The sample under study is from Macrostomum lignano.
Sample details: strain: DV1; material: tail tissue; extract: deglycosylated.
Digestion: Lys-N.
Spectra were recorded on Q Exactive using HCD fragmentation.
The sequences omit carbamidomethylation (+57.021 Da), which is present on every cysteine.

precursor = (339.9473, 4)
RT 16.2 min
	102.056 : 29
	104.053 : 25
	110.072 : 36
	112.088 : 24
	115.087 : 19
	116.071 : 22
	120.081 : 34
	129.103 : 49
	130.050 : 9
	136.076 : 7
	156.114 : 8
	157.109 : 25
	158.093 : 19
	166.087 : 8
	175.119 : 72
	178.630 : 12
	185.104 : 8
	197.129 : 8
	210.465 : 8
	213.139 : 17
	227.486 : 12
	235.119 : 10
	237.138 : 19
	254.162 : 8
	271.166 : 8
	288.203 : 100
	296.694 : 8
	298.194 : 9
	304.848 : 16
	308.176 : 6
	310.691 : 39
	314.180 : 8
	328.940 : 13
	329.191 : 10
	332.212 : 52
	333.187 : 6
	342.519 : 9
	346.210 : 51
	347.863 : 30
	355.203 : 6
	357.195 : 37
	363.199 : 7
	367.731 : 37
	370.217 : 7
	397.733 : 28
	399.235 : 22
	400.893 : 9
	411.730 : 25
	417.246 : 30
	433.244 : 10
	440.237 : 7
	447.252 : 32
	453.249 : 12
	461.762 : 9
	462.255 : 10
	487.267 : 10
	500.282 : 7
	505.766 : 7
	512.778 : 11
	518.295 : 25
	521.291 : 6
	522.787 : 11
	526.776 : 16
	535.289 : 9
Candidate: RRAPRAMTEIR (confidence 0.99)
Precursor error: +2.4 ppm
Explained intensity: 51%
Bond coverage: 8 of 10
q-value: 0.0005
Observed mass: 1355.760 Da
Peptide ends: one end was not made by the enzyme
Fragment annotation: [(288.203, "y2"), (175.119, "y1"), (346.210, "b6-NH3 2+"), (310.691, "b5-NH3 2+"), (357.195, "b9 3+"), (417.246, "y3"), (102.056, "Imm-E"), (411.730, "b7-NH3 2+"), (518.295, "y4"), (157.109, "b2 2+"), (104.053, "Imm-M"), (112.088, "Imm-R-NH3"), (399.235, "y3-H2O"), (158.093, "y1-NH3"), (213.139, "b5 3+"), (526.776, "b9-NH3 2+"), (522.787, "y9 2+"), (462.255, "b8-NH3 2+"), (487.267, "y8 2+"), (400.893, "y10 3+"), (535.289, "b9 2+"), (461.762, "b8-H2O 2+"), (314.180, "b8 3+"), (254.162, "PR internal"), (500.282, "y4-H2O")]